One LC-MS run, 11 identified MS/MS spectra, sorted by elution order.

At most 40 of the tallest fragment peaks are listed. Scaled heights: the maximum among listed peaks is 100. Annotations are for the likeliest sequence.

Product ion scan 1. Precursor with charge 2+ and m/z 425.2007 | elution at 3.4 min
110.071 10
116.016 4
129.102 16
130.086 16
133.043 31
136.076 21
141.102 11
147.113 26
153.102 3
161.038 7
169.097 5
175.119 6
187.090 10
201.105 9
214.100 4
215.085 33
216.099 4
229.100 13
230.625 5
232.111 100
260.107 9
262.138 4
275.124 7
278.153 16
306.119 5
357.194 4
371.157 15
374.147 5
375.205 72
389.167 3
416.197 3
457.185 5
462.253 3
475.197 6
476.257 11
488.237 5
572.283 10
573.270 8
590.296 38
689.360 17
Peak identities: y1 +K = 147.113; y2 +M = 278.153; y3 +P = 375.205; y4 +T = 476.257; y5 +N = 590.296; y6 +V = 689.360; b2 +C[+57.0215]V = 260.107; b3 +N = 374.147; b4 +T = 475.197; y1-H2O = 129.102; y1-NH3 = 130.086; y3-H2O = 357.194; y5-H2O = 572.283; y5-NH3 = 573.270; b4-H2O = 457.185; a1 = 133.043; a2 = 232.111; precursor-H2O^2+ = 416.197; internal-PM-CO = 201.105; internal-NT = 216.099; internal-PM = 229.100
Candidates, best first: {"C[+57.0215]VNTPMK": "99%"}
Molecular formula: C34H60N10O11S2
Precursor error: -1.9 ppm
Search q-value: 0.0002

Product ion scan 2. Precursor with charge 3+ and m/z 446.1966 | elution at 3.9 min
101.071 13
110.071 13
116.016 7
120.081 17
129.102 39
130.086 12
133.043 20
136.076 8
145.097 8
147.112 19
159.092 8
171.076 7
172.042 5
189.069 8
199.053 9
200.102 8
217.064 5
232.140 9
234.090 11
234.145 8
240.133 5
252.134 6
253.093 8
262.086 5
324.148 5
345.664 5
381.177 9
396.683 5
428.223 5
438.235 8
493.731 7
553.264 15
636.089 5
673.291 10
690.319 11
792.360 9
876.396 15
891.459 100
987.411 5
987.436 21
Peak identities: y1 +K = 147.112; y3 +YQ = 438.235; y4 +D = 553.264; y5 +H = 690.319; y5^2+ = 345.664; y6 +W = 876.396; b2 +C[+57.0215]T = 262.086; y1-H2O = 129.102; y1-NH3 = 130.086; y5-NH3 = 673.291; y7-NH3 = 987.436; y7-H2O^2+ = 493.731; a1 = 133.043; a2 = 234.090; immonium Q = 101.071; immonium H = 110.071; immonium Y = 136.076; immonium W = 159.092
Candidates, best first: {"C[+57.0215]TAQWHDYQK": "99%"}
Molecular formula: C58H81N17O18S
Precursor error: +1.0 ppm
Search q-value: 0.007

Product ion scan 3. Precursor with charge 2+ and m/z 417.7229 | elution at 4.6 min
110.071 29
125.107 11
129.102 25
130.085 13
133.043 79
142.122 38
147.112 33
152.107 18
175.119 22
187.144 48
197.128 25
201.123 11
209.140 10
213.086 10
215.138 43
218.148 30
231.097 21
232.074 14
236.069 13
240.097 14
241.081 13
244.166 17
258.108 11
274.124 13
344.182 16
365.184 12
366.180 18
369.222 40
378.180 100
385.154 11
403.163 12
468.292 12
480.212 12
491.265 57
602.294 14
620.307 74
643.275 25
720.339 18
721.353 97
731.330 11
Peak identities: y1 +K = 147.112; y2 +A = 218.148; y3 +C[+57.0215] = 378.180; y4 +I = 491.265; y5 +E = 620.307; y6 +T = 721.353; b2 +LT = 215.138; b3 +E = 344.182; y1-H2O = 129.102; y1-NH3 = 130.085; y2-NH3 = 201.123; y5-H2O = 602.294; b2-H2O = 197.128; a2 = 187.144; internal-TE-H2O = 213.086; internal-TE = 231.097; internal-C[+57.0215]A = 232.074; internal-IC[+57.0215] = 274.124; internal-EIC[+57.0215]-H2O = 385.154; internal-EIC[+57.0215] = 403.163; immonium C(cam) = 133.043
Candidates, best first: {"LTEIC[+57.0215]AK": "99%"}
Molecular formula: C35H63N9O12S
Precursor error: -0.5 ppm
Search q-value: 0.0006

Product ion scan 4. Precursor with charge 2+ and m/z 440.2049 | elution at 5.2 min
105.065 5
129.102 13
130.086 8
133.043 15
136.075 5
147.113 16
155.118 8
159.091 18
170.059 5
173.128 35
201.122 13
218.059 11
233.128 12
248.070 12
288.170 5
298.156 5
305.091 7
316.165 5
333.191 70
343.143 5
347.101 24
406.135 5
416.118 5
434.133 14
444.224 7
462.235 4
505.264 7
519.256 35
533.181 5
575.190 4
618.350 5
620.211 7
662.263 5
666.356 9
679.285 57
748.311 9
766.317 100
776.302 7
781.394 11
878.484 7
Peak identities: y1 +K = 147.113; y2 +W = 333.191; y3 +E = 462.235; y4 +G = 519.256; y5 +C[+57.0215] = 679.285; y6 +S = 766.317; b2 +LS = 201.122; y1-H2O = 129.102; y1-NH3 = 130.086; y2-NH3 = 316.165; y3-H2O = 444.224; y5-NH3 = 662.263; y6-H2O = 748.311; b3-H2O = 343.143; a2 = 173.128; internal-C[+57.0215]G = 218.059; internal-SC[+57.0215] = 248.070; internal-SC[+57.0215]G = 305.091; internal-C[+57.0215]GE = 347.101; internal-SC[+57.0215]GE = 434.133; internal-C[+57.0215]GEW = 533.181; immonium C(cam) = 133.043; immonium W = 159.091
Candidates, best first: {"LSC[+57.0215]GEWK": "99%"}
Molecular formula: C38H58N10O12S
Precursor error: -0.4 ppm
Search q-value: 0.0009

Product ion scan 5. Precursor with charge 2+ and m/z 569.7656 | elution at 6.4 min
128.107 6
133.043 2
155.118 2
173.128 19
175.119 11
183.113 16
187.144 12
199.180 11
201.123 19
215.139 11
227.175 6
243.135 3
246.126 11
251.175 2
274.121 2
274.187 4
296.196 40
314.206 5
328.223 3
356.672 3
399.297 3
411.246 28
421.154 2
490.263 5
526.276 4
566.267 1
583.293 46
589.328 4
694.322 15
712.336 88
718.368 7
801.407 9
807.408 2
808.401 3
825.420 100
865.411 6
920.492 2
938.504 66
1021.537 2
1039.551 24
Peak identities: y1 +R = 175.119; y4 +TVD = 490.263; y5 +V = 589.328; y6 +E = 718.368; y7 +M[+15.9949] = 865.411; b2 +C[+57.0215]L = 274.121; b3 +M[+15.9949] = 421.154; y7-CH4SO = 801.407; a1 = 133.043; a2 = 246.126
Candidates, best first: {"C[+57.0215]LM[+15.9949]EVTVDR": "90%"}
Molecular formula: C45H79N13O17S2
Precursor error: +0.7 ppm
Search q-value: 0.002

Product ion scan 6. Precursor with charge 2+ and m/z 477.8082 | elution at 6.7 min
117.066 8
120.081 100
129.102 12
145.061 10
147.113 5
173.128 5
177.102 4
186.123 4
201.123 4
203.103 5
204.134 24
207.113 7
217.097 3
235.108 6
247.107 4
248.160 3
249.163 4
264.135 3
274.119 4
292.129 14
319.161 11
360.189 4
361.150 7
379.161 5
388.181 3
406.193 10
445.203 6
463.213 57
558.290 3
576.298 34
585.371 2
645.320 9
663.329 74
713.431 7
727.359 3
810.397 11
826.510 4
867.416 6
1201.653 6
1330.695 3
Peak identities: y5 = 585.371; y6 +Q = 713.431; y7 +I = 826.510
Candidates, best first: {"KIQLLPSR": "90%"}
Molecular formula: C43H79N13O11
Precursor error: -0.4 ppm
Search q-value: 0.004

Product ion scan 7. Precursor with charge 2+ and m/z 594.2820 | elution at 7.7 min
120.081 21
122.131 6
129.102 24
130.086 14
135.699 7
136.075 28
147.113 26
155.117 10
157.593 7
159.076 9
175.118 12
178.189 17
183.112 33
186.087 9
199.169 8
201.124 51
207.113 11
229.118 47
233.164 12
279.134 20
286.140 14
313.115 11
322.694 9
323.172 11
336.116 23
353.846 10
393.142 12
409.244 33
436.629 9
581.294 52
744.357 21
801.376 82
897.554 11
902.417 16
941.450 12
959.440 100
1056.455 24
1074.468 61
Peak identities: y1 +K = 147.113; y3 +YV = 409.244; y5 +GD = 581.294; y6 +Y = 744.357; y7 +G = 801.376; y8 +T = 902.417; y9 +G = 959.440; y10 +D = 1074.468; b2 +LD = 229.118; b3 +G = 286.140; y1-H2O = 129.102; y1-NH3 = 130.086; y10-H2O = 1056.455; a2 = 201.124; internal-GT = 159.076; internal-YGD = 336.116; internal-GYGD = 393.142; immonium Y = 136.075
Candidates, best first: {"LDGTGYGDYVK": "99%"}
Molecular formula: C53H78N12O19
Precursor error: -1.0 ppm
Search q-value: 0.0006

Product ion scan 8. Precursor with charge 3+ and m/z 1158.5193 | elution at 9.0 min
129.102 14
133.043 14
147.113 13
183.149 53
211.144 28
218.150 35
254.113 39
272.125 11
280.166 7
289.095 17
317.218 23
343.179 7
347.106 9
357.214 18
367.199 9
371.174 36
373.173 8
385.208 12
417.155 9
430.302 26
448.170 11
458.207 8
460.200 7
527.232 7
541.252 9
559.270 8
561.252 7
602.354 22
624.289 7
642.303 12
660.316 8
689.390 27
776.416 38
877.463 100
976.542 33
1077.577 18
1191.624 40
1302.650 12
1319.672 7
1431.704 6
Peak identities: y1 +K = 147.113; y2 +A = 218.150; y3 +V = 317.218; y4 +L = 430.302; y6 +GD = 602.354; y7 +S = 689.390; y8 +S = 776.416; y9 +T = 877.463; y10 +V = 976.542; y11 +T = 1077.577; y12 +N = 1191.624; y13 +Q = 1319.672; b3 +SSP = 272.125; b4 +I = 385.208; y1-H2O = 129.102; y13-NH3 = 1302.650; b3-H2O = 254.113; b4-H2O = 367.199; b5-H2O = 527.232; a4 = 357.214; internal-PI-CO = 183.149; internal-PI = 211.144; internal-C[+57.0215]Q = 289.095; internal-PIC[+57.0215] = 371.174; internal-SGDL = 373.173; internal-C[+57.0215]QQ = 417.155; internal-SPIC[+57.0215] = 458.207; immonium C(cam) = 133.043
Candidates, best first: {"SSPIC[+57.0215]STTGDDKLC[+57.0215]ADSAC[+57.0215]QQNTVTSSGDLVAK": "90%"}
Molecular formula: C137H229N41O58S3
Precursor error: -0.9 ppm
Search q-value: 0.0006

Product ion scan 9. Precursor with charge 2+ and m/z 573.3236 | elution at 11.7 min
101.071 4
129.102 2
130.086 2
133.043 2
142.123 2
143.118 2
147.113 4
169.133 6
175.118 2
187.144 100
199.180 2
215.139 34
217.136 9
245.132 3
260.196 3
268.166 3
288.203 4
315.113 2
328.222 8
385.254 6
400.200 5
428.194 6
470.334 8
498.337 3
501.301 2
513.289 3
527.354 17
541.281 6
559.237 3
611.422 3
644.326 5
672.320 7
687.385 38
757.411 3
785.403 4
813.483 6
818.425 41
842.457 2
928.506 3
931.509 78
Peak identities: y1 +K = 147.113; y2 +I = 260.196; y4 +PL = 470.334; y5 +G = 527.354; y6 +C[+57.0215] = 687.385; y7 +M = 818.425; y8 +L = 931.509; b2 +TI = 215.139; b3 +L = 328.222; y1-H2O = 129.102; y1-NH3 = 130.086; a2 = 187.144; internal-LM-CO = 217.136; internal-LM = 245.132; internal-GPL = 268.166; internal-C[+57.0215]GP = 315.113; internal-C[+57.0215]GPL = 428.194; immonium C(cam) = 133.043
Candidates, best first: {"TILMC[+57.0215]GPLIK": "99%"}
Molecular formula: C51H92N12O13S2
Precursor error: -1.9 ppm
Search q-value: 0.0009

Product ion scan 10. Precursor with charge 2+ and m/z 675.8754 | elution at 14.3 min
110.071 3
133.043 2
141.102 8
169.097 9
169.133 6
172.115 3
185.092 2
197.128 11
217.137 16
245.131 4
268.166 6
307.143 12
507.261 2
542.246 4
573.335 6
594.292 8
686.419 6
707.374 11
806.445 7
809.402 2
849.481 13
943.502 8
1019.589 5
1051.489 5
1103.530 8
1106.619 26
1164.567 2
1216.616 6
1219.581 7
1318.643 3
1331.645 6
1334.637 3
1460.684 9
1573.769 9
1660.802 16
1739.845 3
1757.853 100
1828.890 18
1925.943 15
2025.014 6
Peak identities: y5 = 573.335; y6 +L = 686.419; y7 +Y = 849.481; y9 +GL = 1019.589; y10 +S = 1106.619; b2 +MI = 245.131; a2 = 217.137
Candidates, best first: {"MISGLYLGELVR": "85%", "MISGIYLGEIVR": "5%"}
The I/L forms fit the peaks equally well.
Molecular formula: C61H103N15O17S
Precursor error: -1.1 ppm
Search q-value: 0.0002

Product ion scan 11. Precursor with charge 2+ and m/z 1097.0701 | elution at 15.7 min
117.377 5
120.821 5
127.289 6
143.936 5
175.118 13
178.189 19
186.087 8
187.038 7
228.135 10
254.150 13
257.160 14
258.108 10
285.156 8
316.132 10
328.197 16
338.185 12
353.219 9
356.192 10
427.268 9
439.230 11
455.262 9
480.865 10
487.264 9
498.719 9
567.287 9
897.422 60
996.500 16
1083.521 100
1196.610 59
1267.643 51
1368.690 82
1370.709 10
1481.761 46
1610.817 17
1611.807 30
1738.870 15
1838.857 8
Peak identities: y1 +R = 175.118; y2 +Y = 338.185; y3 +T = 439.230; y4 +Q = 567.287; y7 +GC[+57.0215]I = 897.422; y8 +V = 996.500; y9 +S = 1083.521; y10 +L = 1196.610; y11 +A = 1267.643; y12 +T = 1368.690; y13 +L = 1481.761; y14 +E = 1610.817; y15 +Q = 1738.870; b3 +GLG = 228.135; b4 +G = 285.156; b5 +A = 356.192; b6 +V = 455.262; a4 = 257.160; a5 = 328.197; a6 = 427.268; internal-GGA = 186.087; internal-QE = 258.108; y14 13C = 1611.807
Candidates, best first: {"GLGGAVQELTALSVGC[+57.0215]IQTYR": "99%"}
Molecular formula: C94H157N27O31S
Precursor error: -0.1 ppm
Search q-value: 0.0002

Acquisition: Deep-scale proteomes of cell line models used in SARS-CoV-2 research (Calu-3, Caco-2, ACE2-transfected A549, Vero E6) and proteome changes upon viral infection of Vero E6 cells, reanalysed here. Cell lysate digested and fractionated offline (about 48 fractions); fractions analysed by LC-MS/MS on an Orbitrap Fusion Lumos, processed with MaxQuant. Proteins were digested with trypsin. Spectrometer: Orbitrap Fusion Lumos.